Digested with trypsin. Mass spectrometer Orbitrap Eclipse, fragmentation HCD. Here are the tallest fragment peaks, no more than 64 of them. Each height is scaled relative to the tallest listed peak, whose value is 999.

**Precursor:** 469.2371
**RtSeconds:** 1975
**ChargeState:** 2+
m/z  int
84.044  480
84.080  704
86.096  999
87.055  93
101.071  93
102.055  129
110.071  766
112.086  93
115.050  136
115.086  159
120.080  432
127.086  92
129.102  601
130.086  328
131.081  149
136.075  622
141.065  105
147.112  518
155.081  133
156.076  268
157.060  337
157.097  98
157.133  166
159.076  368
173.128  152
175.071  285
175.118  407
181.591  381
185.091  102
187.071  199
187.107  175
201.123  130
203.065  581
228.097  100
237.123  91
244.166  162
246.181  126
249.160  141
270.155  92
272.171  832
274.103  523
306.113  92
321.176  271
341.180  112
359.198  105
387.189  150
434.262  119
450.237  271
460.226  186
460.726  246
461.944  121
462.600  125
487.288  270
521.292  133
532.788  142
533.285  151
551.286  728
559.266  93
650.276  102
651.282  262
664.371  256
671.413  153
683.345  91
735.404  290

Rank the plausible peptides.
SDALTGM(+15.99)VK [secure, 99%]

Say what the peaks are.
* 84.080 = imm(K-NH3)
* 86.096 = imm(L/I)
* 129.102 = y(1)-H2O
* 130.086 = y(1)-NH3
* 147.112 = y(1)
* 175.071 = a(2)
* 203.065 = b(2)
* 246.181 = y(2)
* 274.103 = b(3)
* 306.113 = internal TGM(+15.99)
* 359.198 = y(7)-H2O++
* 387.189 = b(4)
* 450.237 = y(4)
* 460.226 = p-H2O++
* 460.726 = p-NH3++
* 487.288 = y(5)-CH4SO
* 551.286 = y(5)
* 664.371 = y(6)
* 735.404 = y(7)